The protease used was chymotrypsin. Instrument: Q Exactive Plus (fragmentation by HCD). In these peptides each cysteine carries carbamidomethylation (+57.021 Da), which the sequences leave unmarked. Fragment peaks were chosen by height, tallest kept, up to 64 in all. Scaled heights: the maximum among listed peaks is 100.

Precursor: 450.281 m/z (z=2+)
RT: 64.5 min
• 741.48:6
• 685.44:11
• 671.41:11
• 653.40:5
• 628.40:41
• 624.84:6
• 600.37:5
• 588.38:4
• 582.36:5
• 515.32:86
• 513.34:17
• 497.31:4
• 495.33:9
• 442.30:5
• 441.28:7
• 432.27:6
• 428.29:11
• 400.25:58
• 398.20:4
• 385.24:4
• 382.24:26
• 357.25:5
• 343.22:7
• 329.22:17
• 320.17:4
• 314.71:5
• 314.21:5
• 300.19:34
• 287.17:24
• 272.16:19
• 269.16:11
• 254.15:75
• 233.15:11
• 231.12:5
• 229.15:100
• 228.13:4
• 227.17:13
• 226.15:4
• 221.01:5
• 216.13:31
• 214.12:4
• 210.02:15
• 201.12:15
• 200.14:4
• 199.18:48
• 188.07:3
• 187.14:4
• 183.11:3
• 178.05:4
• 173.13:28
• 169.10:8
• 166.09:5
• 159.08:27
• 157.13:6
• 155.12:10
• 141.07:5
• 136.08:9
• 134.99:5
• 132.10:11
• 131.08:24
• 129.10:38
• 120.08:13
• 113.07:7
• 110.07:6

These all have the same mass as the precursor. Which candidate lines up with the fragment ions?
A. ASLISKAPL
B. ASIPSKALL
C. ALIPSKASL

Candidate A: ASLISKAPL.

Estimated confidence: near certain, 99%
Ions assigned:
132.10: y1
229.15: y2
300.19: y3
428.29: y4
515.32: y5
628.40: y6
314.71: y6++
741.48: y7
159.08: b2
272.16: b3
385.24: b4
600.37: b6
671.41: b7
497.31: y5-H2O
141.07: b2-H2O
254.15: b3-H2O
582.36: b6-H2O
653.40: b7-H2O
131.08: a2
357.25: a4
169.10: internal-AP
173.13: internal-SL-CO
183.11: internal-SL-H2O
199.18: internal-LI-CO
200.14: internal-KA
201.12: internal-SL
216.13: internal-SK
227.17: internal-LI
269.16: internal-SKA-H2O
287.17: internal-SKA
314.21: internal-SLI
329.22: internal-ISK
400.25: internal-ISKA
442.30: internal-LISK